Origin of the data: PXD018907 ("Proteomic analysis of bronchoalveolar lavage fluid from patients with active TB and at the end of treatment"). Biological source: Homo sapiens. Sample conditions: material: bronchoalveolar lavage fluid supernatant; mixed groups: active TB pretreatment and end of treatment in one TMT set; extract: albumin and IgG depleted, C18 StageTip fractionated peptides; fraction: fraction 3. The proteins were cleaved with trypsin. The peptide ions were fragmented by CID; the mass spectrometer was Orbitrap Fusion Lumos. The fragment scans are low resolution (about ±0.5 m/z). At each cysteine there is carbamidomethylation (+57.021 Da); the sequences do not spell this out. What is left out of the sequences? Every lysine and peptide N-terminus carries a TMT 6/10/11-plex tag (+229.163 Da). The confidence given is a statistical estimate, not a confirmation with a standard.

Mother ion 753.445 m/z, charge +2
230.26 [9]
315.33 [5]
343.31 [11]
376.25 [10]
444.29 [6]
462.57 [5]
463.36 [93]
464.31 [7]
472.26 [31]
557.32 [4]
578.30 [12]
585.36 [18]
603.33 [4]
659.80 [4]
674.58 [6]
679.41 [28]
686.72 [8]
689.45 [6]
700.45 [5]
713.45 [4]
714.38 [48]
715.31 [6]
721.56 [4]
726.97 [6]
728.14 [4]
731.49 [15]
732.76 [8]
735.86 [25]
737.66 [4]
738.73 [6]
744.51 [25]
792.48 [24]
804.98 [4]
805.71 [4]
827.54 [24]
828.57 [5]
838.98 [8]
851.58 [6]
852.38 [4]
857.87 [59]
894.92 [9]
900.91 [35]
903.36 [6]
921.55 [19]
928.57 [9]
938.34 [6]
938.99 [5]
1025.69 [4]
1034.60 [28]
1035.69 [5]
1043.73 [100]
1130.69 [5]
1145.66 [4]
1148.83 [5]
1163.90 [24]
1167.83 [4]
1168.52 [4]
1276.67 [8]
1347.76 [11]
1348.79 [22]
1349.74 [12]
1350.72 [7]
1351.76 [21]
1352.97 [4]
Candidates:
1. LELEITDSK, 0.99
PTMs: only the fixed ones | Formula: C61[13C]8H118N12[15N]2O22 | Calculated monoisotopic mass: 1504.8754 Da | Cleavages seen: 8 of 8 | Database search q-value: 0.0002 | From protein: General vesicular transport factor p115 (USO1, O60763) | Residues: 895-903 | Taxon: Homo sapiens | Residues the ladder does not order: none
Identified fragments: b7 at 1043.73 | y2 at 463.36 | b4 at 714.38 | b2 at 472.26 | y4 at 679.41 | y7 at 1034.60 | precursor-H2O²⁺ at 744.51 | b5 at 827.54 | y5 at 792.48 | y6 at 921.55 | b3 at 585.36 | y3 at 578.30 | b1 at 343.31 | y1 at 376.25 | b6 at 928.57 | y2 iso1 at 464.31 | b4 iso1 at 715.31 | a2 at 444.29 | b8 at 1130.69 | a1 at 315.33 | b5 iso1 at 828.57 | y7 iso1 at 1035.69 | b7-H2O at 1025.69 | y8-H2O at 1145.66 | a3 at 557.32